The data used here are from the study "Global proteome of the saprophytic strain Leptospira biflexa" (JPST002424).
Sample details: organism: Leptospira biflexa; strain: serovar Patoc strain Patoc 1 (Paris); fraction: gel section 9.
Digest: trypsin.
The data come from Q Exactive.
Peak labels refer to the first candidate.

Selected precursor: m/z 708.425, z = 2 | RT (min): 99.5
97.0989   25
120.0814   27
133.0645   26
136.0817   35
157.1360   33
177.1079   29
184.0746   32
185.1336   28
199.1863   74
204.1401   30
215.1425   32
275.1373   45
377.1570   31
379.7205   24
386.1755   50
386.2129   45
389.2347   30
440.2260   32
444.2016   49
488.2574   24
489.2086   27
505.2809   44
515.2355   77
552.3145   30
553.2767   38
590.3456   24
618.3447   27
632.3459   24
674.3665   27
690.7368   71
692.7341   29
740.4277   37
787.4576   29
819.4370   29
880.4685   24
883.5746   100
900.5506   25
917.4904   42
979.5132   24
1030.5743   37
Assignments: 883.5746 = y_9 | 185.1336 = b_2 | 386.2129 = b_5 | 157.1360 = a_2 | 120.0814 = imm. F
Putative peptide: ALGSGFPIGALVVSK
Probability correct: 60%